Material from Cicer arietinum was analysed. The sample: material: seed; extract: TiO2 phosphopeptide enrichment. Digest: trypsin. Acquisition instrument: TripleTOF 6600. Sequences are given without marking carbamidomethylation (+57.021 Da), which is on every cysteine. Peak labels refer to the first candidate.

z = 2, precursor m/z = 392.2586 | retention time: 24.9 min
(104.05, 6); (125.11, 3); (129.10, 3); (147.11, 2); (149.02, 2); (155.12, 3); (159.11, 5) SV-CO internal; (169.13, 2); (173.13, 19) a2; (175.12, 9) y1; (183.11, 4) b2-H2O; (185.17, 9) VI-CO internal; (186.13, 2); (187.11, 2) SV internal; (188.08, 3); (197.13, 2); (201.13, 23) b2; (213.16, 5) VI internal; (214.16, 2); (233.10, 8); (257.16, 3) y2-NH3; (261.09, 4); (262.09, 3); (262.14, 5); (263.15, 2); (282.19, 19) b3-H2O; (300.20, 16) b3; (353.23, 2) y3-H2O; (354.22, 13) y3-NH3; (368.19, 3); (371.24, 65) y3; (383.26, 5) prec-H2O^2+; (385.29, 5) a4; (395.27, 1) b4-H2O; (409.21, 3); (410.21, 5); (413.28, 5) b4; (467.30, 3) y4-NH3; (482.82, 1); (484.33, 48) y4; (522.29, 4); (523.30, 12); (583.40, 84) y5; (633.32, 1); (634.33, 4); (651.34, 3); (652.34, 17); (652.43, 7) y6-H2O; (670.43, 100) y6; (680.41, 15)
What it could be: {"LSVIPVR": "very strong"}
PTMs: none
Precursor mass error: +1.6 ppm
Bond coverage: 5 of 6
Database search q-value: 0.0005
Observed mass: 782.503 Da
Residues whose order the peaks leave open: P5-V6